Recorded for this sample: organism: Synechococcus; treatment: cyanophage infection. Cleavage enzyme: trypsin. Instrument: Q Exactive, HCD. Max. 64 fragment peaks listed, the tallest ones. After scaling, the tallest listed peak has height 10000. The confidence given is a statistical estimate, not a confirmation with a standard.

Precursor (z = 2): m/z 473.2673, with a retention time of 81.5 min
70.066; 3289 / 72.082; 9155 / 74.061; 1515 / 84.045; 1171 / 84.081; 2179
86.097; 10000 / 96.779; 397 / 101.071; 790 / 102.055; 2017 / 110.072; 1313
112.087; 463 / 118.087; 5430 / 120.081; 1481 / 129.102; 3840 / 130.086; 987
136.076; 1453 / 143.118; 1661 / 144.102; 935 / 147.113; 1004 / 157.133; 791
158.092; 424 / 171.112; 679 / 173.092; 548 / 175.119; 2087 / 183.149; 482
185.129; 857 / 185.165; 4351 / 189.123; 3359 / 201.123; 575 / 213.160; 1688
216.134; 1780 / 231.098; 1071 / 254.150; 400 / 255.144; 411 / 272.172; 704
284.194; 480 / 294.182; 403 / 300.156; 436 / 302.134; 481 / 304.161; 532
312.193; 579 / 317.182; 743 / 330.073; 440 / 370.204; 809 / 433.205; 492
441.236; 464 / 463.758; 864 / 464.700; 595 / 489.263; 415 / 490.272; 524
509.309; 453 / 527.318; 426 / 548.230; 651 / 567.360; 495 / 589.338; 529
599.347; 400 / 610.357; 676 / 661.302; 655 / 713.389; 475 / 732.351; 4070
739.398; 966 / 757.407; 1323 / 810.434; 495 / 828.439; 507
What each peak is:
| m/z | ion |
|---|---|
| 70.066 | imm. P |
| 72.082 | imm. V |
| 74.061 | imm. T |
| 84.045 | imm. E-H2O |
| 84.081 | imm. K-NH3 |
| 86.097 | imm. L/I |
| 102.055 | imm. E |
| 118.087 | y(1) |
| 171.112 | y(2)-H2O |
| 189.123 | y(2) |
| 216.134 | b(2) |
| 231.098 | int. TE |
| 294.182 | int. TPL-H2O |
| 300.156 | b(3)-NH3 |
| 302.134 | int. TEA |
| 312.193 | int. TPL |
| 317.182 | b(3) |
| 370.204 | b(7)-H2O^2 |
| 441.236 | int. PLTE |
| 509.309 | b(5)-H2O |
| 527.318 | b(5) |
| 610.357 | b(6)-H2O |
| 739.398 | b(7)-H2O |
| 757.407 | b(7) |
| 810.434 | b(8)-H2O |
| 828.439 | b(8) |
Proposed sequence: SKTPLTEAV
Confidence: near certain, 99%
Matched intensity: 56%
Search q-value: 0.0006
Precursor neutral mass: 944.520 Da
Residues the ladder does not order: S1-K2, P4-L5, T6-E7